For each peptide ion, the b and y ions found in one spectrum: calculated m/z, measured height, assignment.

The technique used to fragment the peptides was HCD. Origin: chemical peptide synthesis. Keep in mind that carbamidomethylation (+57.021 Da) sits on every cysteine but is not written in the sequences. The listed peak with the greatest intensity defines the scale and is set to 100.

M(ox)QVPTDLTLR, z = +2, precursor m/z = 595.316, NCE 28
175.119, 2 y1
276.101, 34 b2
288.203, 1 y2
375.170, 39 b3
389.251, 1 y3
408.235, 6 y7^2+
457.769, 1 y8^2+
502.335, 5 y4
617.362, 1 y5
718.409, 2 y6
815.462, 100 y7
914.531, 18 y8
1042.589, 2 y9

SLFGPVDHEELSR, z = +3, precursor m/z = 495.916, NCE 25
175.119, 1 y1
201.123, 14 b2
262.151, 1 y2
348.192, 1 b3
375.235, 3 y3
385.693, 1 y6^2+
405.213, 1 b4
443.207, 2 y7^2+
492.741, 1 y8^2+
504.278, 1 y4
541.267, 21 y9^2+
569.778, 37 y10^2+
633.320, 2 y5
643.312, 100 y11^2+
699.854, 1 y12^2+
770.379, 3 y6
885.406, 3 y7
984.474, 1 y8
1081.527, 1 y9

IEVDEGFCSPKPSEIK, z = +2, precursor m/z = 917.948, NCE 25
147.113, 17 y1
243.134, 50 b2
260.197, 35 y2
342.202, 10 b3
389.239, 3 y3
443.256, 2 y8^2+
457.229, 13 b4
476.271, 4 y4
523.271, 1 y9^2+
573.324, 63 y5
586.272, 12 b5
596.805, 2 y10^2+
625.316, 8 y11^2+
643.293, 8 b6
689.837, 49 y12^2+
701.419, 4 y6
747.351, 35 y13^2+
788.353, 8 b14^2+
790.362, 11 b7
796.885, 100 y14^2+
798.472, 36 y7
844.895, 7 b15^2+
861.406, 28 y15^2+
885.504, 34 y8
950.392, 10 b8
1037.424, 12 b9
1045.535, 37 y9
1192.603, 15 y10
1249.625, 46 y11
1262.572, 17 b11
1359.625, 1 b12
1378.667, 15 y12
1446.657, 3 b13
1493.694, 24 y13
1575.700, 24 b14
1592.762, 10 y14
1688.784, 13 b15

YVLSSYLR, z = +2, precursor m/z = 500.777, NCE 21
175.119, 1 y1
263.139, 58 b2
288.203, 1 y2
369.711, 6 y6^2+
376.223, 8 b3
419.245, 1 y7^2+
451.266, 2 y3
463.255, 3 b4
538.298, 8 y4
550.287, 1 b5
625.330, 30 y5
713.350, 1 b6
738.414, 100 y6
826.435, 1 b7
837.483, 5 y7

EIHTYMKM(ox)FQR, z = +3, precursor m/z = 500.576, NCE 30
175.119, 28 y1
243.134, 6 b2
299.144, 11 y4^2+
303.178, 23 y2
363.192, 25 y5^2+
380.193, 23 b3
428.712, 18 y6^2+
450.246, 92 y3
481.241, 8 b4
510.244, 21 y7^2+
560.768, 69 y8^2+
597.281, 100 y4
629.297, 65 y9^2+
644.304, 12 b5
685.839, 38 y10^2+
725.376, 18 y5
775.344, 12 b6
856.417, 11 y6
903.439, 5 b7
1019.480, 13 y7
1120.528, 3 y8

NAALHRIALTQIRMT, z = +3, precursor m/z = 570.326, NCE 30
120.066, 4 y1
186.087, 34 b2
251.106, 1 y2
257.124, 21 b3
332.188, 5 b6^2+
370.208, 2 b4
375.202, 2 y6^2+
388.730, 5 b7^2+
407.207, 4 y3
424.248, 15 b8^2+
480.791, 6 b9^2+
507.267, 1 b5
520.291, 10 y4
531.314, 3 b10^2+
595.344, 2 b11^2+
601.856, 14 y10^2+
648.350, 12 y5
663.369, 2 b6
670.385, 66 y11^2+
726.927, 68 y12^2+
729.936, 1 b13^2+
749.397, 20 y6
762.446, 100 y13^2+
797.964, 15 y14^2+
847.490, 2 b8
862.482, 9 y7
933.519, 5 y8
960.574, 1 b9
1046.603, 2 y9

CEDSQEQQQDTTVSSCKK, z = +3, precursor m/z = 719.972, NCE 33
147.113, 18 y1
290.081, 55 b2
405.107, 42 b3
435.238, 32 y3
455.737, 15 y8^2+
492.139, 28 b4
522.270, 23 y4
609.302, 100 y5
620.198, 20 b5
708.371, 60 y6
749.241, 42 b6
809.419, 53 y7
910.466, 65 y8
934.918, 23 y16^2+
1025.493, 78 y9
1153.552, 36 y10
1281.610, 15 y11

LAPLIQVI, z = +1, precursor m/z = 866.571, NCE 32
132.102, 23 y1
185.128, 11 b2
231.170, 9 y2
282.181, 100 b3
359.229, 21 y3
395.265, 96 b4
472.313, 8 y4
508.349, 42 b5
636.408, 31 b6
682.450, 50 y6
735.476, 13 b7
753.487, 3 y7

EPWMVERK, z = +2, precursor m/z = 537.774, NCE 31
147.113, 5 y1
227.103, 3 b2
303.214, 28 y2
331.686, 5 y5^2+
413.182, 2 b3
424.726, 27 y6^2+
432.257, 57 y3
464.721, 1 b7^2+
473.252, 29 y7^2+
531.325, 100 y4
544.222, 1 b4
662.365, 88 y5
848.445, 64 y6
928.435, 7 b7

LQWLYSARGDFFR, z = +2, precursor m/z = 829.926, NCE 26
175.119, 23 y1
242.150, 21 b2
322.187, 4 y2
428.229, 18 b3
469.256, 100 y3
541.313, 6 b4
559.773, 5 y9^2+
616.315, 4 y10^2+
709.354, 10 y11^2+
1018.547, 5 b8
1190.595, 74 b10
1484.732, 12 b12